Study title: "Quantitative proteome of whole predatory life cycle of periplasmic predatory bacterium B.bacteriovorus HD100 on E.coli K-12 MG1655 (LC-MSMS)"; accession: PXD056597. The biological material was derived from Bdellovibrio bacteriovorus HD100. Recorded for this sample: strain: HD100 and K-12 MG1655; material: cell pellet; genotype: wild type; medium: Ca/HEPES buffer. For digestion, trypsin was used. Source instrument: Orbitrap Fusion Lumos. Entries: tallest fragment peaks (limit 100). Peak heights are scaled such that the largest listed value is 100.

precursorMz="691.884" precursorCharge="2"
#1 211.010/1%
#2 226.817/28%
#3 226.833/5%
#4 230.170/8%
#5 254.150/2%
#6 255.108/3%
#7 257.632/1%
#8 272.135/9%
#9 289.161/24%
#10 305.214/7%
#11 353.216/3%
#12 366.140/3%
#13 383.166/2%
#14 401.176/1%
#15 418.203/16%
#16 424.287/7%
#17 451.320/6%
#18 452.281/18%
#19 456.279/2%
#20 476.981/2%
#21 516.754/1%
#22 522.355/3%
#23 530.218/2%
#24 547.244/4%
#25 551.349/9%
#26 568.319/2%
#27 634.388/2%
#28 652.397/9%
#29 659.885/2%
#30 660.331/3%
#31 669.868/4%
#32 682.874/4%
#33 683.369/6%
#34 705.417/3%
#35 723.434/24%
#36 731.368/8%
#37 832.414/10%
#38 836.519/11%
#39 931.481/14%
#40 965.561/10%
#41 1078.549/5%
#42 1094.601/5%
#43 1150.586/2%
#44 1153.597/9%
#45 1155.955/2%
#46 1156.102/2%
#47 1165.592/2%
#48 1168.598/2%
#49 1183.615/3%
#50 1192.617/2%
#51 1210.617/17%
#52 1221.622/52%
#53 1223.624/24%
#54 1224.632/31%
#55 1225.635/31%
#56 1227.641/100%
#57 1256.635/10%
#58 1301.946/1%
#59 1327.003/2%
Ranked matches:
#1 (tmtpro)-FVTAIEENR | 99%
Chemical formula: C55[13C]7H100N14[15N]2O19; Protein match: Hypthetical protein (Bd2100, Q6MLB4); Protein positions: 144-152; Organism: Bdellovibrio bacteriovorus; Precursor neutral mass: 1381.753 Da
Labelled peaks: 272.14: y2-NH3+; 289.16: y2+; 305.21: intact tag; 401.18: y3-NH3+; 418.20: y3+; 424.29: a1+; 452.28: b1+; 530.22: y4-NH3+; 547.24: y4+; 551.35: b2+; 634.39: b3-H2O+; 652.40: b3+; 660.33: y5+; 682.87: precursor-H2O++; 683.37: precursor-NH3++; 705.42: b4-H2O+; 723.43: b4+; 731.37: y6+; 832.41: y7+; 836.52: b5+; 931.48: y8+; 965.56: b6+; 1094.60: b7+